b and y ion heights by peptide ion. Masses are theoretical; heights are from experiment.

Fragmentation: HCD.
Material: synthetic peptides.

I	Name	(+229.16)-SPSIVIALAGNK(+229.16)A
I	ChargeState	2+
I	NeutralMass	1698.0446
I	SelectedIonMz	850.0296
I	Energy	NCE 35
      mass  Rel. Int.      label
--------------------------------
   317.202        100         b1
   447.313         17         y2
   501.287         24         b3
   561.356         16         y3
   614.371         53         b4
   618.377         56         y4
   689.414         52         y5
   713.440         67         b5
   802.498         43         y6
   805.506         20     b12 2+
   826.524         45         b6
   873.536         63         y7
   897.561         46         b7
   986.620         45         y8
  1010.645         24         b8
  1081.682         15         b9
  1085.688         32         y9
  1138.703          3        b10
  1198.772          5        y10
  1252.746          3        b11
  1285.804          6        y11
  1382.857         37        y12

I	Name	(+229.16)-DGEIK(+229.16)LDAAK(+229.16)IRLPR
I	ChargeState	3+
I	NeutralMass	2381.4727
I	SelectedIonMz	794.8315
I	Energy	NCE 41
      mass  Rel. Int.      label
--------------------------------
   175.119         58         y1
   272.172         56         y2
   327.724          3      y5 2+
   345.197         61         b1
   385.256         33         y3
   402.219         15         b2
   501.305         19      b5 2+
   531.261         83         b3
   541.357          5         y4
   557.847          7      b6 2+
   577.390        100      y8 2+
   615.361         70      b7 2+
   634.904          5      y9 2+
   644.345         19         b4
   650.879          5      b8 2+
   654.441          5         y5
   921.569          7     b11 2+
   926.617          7     y12 2+
   999.619         12     b12 2+
  1001.603         11         b5
  1019.649         20     y14 2+
  1104.688         32     b14 2+
  1114.687         23         b6
  1153.773         25         y8
  1229.714         29         b7
  1268.800          5         y9

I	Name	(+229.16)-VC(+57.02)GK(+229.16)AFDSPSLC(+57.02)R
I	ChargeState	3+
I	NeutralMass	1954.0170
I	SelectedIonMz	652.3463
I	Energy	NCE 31
      mass  Rel. Int.      label
--------------------------------
   175.119         11         y1
   329.239          8         b1
   452.278          5      b4 2+
   487.797          5      b5 2+
   489.269          2         b2
   561.331          5      b6 2+
   618.844        100      b7 2+
   632.318          5         y5
   662.360         12      b8 2+
   705.374          2     y10 2+
   719.350         59         y6
   733.885          4     y11 2+
   754.403         15     b10 2+
   810.945         12     b11 2+
   813.900         19     y12 2+
   834.377          4         y7
   890.960         13     b12 2+
   981.446          3         y8
  1052.483          2         y9

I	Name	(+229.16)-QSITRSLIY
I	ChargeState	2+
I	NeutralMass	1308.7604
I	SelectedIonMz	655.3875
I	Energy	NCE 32
      mass  Rel. Int.      label
--------------------------------
   182.081         16         y1
   295.165         19         y2
   358.229         40         b1
   408.249         35         y3
   445.261         16         b2
   451.766         27      b6 2+
   508.309         74      b7 2+
   558.345         45         b3
   564.851        100      b8 2+
   651.382          8         y5
   659.393         24         b4
   752.430         12         y6
   815.494          2         b5
   865.514         11         y7
   902.526          3         b6
   952.546         57         y8
  1015.610         13         b7
  1128.694          4         b8

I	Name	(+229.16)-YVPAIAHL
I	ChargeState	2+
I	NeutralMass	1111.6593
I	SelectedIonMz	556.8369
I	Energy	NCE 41
      mass  Rel. Int.      label
--------------------------------
   269.161         45         y2
   340.198          6         y3
   393.234         61         b1
   453.282          1         y4
   491.290          5      b7 2+
   492.302        100         b2
   589.355          8         b3
   621.372          2         y6
   660.392         88         b4
   773.476         35         b5
   844.513         17         b6

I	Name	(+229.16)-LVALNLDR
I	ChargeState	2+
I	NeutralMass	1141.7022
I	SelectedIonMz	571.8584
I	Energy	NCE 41
      mass  Rel. Int.      label
--------------------------------
   175.119        100         y1
   290.146          6         y2
   343.254         42         b1
   403.230          4         y3
   442.323         37         b2
   513.360         68         b3
   517.273          5         y4
   626.444         35         b4
   630.357          6         y5
   701.394         17         y6
   740.487         36         b5
   800.462         25         y7
   853.571          3         b6
   968.598         12         b7

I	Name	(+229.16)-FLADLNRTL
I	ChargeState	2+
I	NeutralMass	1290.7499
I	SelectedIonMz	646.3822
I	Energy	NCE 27
      mass  Rel. Int.      label
--------------------------------
   233.150          6         y2
   377.239         16         b1
   389.251          2         y3
   490.323         12         b2
   503.294          2         y4
   530.311         45      b7 2+
   561.360          9         b3
   580.835         20      b8 2+
   616.378         99         y5
   676.387        100         b4
   731.405          6         y6
   789.471          5         b5
   802.442         11         y7
   903.514          3         b6
   915.526         11         y8

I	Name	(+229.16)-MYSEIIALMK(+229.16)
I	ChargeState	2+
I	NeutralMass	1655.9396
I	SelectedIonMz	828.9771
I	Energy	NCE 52
      mass  Rel. Int.      label
--------------------------------
   361.211        100         b1
   376.276         30         y1
   507.316         15         y2
   524.274         51         b2
   611.306         47         b3
   620.400          4         y3
   691.437          4         y4
   740.349         86         b4
   853.433         19         b5
   966.517          5         b6
  1037.554          1         b7

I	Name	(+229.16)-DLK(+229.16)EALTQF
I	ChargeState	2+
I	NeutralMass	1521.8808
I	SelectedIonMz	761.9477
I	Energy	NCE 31
      mass  Rel. Int.      label
--------------------------------
   166.086          2         y1
   294.145          6         y2
   345.197         14         b1
   395.193          4         y3
   458.281          4         b2
   472.794         26      b4 2+
   508.313         43      b5 2+
   564.855         68      b6 2+
   615.379         65      b7 2+
   679.408        100      b8 2+
   815.539          5         b3
   944.582         11         b4
  1015.619         16         b5
  1065.614          5         y7
  1128.703         18         b6
  1178.698         11         y8
  1229.751         10         b7